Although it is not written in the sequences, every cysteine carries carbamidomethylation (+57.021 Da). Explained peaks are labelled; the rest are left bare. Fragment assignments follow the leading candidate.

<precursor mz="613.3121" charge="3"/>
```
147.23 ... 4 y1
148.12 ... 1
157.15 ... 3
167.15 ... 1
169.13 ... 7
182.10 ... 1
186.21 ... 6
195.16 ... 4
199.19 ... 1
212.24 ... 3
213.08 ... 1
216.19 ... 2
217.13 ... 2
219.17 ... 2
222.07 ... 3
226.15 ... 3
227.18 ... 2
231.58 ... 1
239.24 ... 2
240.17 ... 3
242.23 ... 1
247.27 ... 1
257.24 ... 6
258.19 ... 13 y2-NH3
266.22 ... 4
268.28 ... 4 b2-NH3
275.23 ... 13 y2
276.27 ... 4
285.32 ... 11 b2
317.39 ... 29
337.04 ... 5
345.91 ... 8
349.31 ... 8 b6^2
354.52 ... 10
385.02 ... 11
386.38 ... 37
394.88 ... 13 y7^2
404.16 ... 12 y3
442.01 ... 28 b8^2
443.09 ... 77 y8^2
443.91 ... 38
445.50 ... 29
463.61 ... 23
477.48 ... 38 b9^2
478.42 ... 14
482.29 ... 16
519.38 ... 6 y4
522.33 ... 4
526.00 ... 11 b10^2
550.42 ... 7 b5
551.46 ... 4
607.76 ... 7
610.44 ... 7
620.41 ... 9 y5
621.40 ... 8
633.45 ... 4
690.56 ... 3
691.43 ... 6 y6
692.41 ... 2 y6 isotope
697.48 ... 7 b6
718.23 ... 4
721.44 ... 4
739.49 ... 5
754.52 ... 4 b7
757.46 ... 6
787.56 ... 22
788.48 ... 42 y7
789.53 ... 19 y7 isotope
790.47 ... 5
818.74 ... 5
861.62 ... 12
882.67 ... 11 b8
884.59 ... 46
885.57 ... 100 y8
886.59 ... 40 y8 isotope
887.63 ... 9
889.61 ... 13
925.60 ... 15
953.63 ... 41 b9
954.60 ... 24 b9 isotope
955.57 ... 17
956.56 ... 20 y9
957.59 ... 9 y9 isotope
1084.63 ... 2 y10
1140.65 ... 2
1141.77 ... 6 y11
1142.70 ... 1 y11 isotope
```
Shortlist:
  RKPPAM(+15.99)GQAPPATN(+0.98)EQK (prob. 0.98)
Elemental formula: C77H128N24O26S | Protein's organism: Homo sapiens | Neutral mass: 1836.914 Da

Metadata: Species: Homo sapiens. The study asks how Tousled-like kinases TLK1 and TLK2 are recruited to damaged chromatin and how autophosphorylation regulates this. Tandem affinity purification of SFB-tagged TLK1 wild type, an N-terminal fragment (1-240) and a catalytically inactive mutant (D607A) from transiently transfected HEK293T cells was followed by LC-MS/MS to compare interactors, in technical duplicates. The enzyme used for digestion was trypsin. Tandem mass spectra were obtained on Orbitrap Fusion Lumos. Fragments were measured at unit resolution, so match them within 0.5 m/z.